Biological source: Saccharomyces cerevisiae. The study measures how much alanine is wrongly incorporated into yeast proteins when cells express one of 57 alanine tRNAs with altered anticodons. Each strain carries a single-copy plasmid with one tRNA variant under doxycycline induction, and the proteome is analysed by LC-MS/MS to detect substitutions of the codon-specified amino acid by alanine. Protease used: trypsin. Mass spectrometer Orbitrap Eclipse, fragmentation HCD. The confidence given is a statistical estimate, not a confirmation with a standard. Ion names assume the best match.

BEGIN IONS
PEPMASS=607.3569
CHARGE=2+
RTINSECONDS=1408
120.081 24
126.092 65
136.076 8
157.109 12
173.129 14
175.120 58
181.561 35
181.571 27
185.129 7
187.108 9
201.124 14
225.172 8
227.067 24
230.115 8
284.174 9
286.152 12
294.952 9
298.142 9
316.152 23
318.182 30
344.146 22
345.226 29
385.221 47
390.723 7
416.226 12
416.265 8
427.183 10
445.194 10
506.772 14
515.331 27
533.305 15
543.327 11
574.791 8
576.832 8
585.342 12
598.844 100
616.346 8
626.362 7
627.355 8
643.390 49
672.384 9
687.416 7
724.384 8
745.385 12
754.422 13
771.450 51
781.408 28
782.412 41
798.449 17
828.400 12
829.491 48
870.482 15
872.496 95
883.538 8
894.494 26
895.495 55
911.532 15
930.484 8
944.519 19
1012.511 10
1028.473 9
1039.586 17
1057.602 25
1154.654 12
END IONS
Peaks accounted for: 175.120 -> y1, 416.265 -> y3, 687.416 -> y5, 829.491 -> y7, 944.519 -> y8, 1057.602 -> y9, 385.221 -> b3, 798.449 -> b7, 911.532 -> b8, 1039.586 -> b9, 157.109 -> y1-H2O, 286.152 -> y2-NH3, 390.723 -> b7-H2O++, 883.538 -> a8, 598.844 -> precursor-NH3++, 126.092 -> Imm-K(ac)-NH3
Putative peptide: RIDAATK(+42.01)IQR
Certainty: 99%
Modifications: acetylation on K7; Formula: C51H92N18O16; Precursor mass error: +4.4 ppm; Matched intensity: 34%; Bonds covered: 7 of 9; Protein match: Myosin-5 (MYO5, Q04439); Position in protein: 736-745; Measured neutral mass: 1212.699 Da; Stretches of unproven order: T6-K7